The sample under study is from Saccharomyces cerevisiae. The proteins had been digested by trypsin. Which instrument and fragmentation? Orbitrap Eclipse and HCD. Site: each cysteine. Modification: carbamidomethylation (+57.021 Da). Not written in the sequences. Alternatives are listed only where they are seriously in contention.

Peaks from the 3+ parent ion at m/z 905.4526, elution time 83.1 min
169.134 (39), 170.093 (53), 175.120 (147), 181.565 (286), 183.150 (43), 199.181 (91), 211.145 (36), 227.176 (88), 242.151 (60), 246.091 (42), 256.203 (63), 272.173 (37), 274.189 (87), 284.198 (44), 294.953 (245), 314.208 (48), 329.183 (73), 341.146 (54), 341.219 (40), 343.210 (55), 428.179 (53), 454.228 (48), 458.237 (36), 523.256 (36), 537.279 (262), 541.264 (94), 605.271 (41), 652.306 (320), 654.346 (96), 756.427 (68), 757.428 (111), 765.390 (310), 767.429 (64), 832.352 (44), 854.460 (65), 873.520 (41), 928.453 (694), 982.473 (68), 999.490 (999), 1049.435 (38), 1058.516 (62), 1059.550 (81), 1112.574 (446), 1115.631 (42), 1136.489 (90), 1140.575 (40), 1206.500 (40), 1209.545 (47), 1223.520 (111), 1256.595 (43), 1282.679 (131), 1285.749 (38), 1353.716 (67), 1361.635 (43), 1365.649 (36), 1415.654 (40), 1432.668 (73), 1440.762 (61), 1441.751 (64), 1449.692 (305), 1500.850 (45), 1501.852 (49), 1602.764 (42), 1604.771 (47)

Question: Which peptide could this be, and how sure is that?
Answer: LISPNELSGM(ox)SESAK(ac)IAYIDNTFR
Confidence: 0.99

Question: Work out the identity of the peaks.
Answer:
  175.120 y1
  537.279 y4
  652.306 y5
  765.390 y6
  928.453 y7
  999.490 y8
  1112.574 y9
  1282.679 y10
  1353.716 y11
  1440.762 y12
  227.176 b2
  314.208 b3
  654.346 b6
  767.429 b7
  854.460 b8
  1058.516 b10
  1361.635 b13
  1432.668 b14
  1602.764 b15
  982.473 y8-NH3
  1256.595 b12-H2O
  199.181 a2
  242.151 int. AK(ac)
  256.203 int. K(ac)I-CO
  284.198 int. K(ac)I
  329.183 int. SAK(ac)
  341.146 int. PNE
  428.179 int. SPNE
  454.228 int. PNEL
  541.264 int. PNELS

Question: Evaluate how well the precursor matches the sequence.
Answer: Calculated m/z 905.4496 implies an error of +3.3 ppm.